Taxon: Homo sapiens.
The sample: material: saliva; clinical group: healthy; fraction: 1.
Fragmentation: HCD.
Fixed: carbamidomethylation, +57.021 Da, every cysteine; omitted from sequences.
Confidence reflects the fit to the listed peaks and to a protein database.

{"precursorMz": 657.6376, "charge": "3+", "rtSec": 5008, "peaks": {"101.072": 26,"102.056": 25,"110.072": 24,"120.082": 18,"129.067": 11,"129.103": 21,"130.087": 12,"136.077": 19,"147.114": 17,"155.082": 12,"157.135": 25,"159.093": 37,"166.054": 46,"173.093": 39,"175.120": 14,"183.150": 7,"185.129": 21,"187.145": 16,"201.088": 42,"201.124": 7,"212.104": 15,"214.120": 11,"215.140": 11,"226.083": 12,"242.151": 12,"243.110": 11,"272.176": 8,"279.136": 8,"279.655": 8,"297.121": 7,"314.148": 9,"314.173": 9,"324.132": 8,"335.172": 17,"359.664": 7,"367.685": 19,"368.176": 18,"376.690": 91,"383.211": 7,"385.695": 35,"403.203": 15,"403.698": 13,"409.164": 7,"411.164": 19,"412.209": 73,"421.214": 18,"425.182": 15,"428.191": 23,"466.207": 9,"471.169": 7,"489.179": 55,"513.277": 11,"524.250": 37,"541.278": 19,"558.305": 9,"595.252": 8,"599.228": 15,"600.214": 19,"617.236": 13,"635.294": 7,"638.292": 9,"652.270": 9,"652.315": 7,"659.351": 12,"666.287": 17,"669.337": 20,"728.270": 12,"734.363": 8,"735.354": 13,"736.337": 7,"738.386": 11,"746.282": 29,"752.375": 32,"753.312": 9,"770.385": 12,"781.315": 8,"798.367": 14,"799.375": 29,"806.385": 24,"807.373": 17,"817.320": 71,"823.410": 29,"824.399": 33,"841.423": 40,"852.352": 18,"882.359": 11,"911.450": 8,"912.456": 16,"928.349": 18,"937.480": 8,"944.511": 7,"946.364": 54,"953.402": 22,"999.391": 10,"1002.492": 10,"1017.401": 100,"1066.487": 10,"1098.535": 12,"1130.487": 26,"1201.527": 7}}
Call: QNANLQTAIAEAEQHGEM[Oxidation], probability 0.99
Modifications: oxidation on M18 | Molecular formula: C79H127N25O32S | Theoretical neutral mass: 1969.8800 Da | Precursor error: +5.6 ppm | Intensity explained: 57% | Bond coverage: 14 of 17 | Protein: Keratin, type II cytoskeletal 3 (KRT3, P12035) | Species: Homo sapiens | Neutral mass: 1969.891 Da
Peaks accounted for:
1017.401: y9
817.320: y7
489.179: y4
946.364: y8
166.054: y1
201.088: internal-AE
841.423: b8
173.093: internal-TA
524.250: b5-NH3
824.399: b8-NH3
752.375: b7-H2O
746.282: y6
823.410: b8-H2O
1130.487: y10
101.072: a1
157.135: internal-AI-CO
102.056: imm. E
110.072: imm. H
428.191: b4
953.402: y9-CH4SO
185.129: internal-AI
669.337: b6
411.164: b4-NH3
600.214: y5-NH3
541.278: b5
928.349: y8-H2O
599.228: y5-H2O
425.182: y4-CH4SO
617.236: y5
728.270: y6-H2O
226.083: b2-NH3
242.151: internal-LQ
770.385: b7
155.082: internal-TA-H2O
243.110: b2
882.359: y8-CH4SO
1066.487: y10-CH4SO
999.391: y9-H2O
314.173: internal-IAE
314.148: b3
466.207: internal-AEQH
937.480: b9-NH3
324.132: internal-HGE
1201.527: y11
652.315: b6-NH3
471.169: y4-H2O
297.121: b3-NH3
409.164: y7 2+